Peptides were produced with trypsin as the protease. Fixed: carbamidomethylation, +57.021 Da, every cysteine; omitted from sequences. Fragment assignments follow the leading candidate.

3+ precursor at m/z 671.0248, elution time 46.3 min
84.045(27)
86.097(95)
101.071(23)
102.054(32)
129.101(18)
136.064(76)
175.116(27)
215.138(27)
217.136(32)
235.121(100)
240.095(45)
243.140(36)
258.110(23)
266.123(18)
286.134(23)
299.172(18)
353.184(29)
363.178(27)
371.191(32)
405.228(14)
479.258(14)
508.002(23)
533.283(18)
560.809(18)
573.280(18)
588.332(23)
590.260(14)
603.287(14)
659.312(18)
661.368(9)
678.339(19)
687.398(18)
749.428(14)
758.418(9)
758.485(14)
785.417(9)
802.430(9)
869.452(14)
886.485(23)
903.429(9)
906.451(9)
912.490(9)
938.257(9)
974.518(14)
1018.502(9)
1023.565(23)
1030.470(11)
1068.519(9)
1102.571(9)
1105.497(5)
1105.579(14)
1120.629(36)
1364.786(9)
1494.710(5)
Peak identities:
mz,ion
588.332,y5
687.398,y6
758.418,y7
886.485,y8
1023.565,y9
1120.629,y10
560.809,y10²⁺
1364.786,y12
243.140,b2
371.191,b3
129.101,y1-H2O
869.452,y8-NH3
1102.571,y10-H2O
353.184,b3-H2O
215.138,a2
299.172,QAV internal
363.178,PHQ internal
533.283,PHQAV internal
678.339,PFPHQA internal
84.045,E-H2O immonium
86.097,L/I immonium
101.071,Q immonium
102.054,E immonium
Best match: IEQLYPFPHQAVQEALK
Match confidence: almost certain
Modified residues: none | Chemical formula: C94H143N23O26 | Calculated mass: 2010.0575 Da | Matched intensity: 49% | Cleavages seen: 9 of 16 | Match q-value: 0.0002 | Precursor neutral mass: 2010.053 Da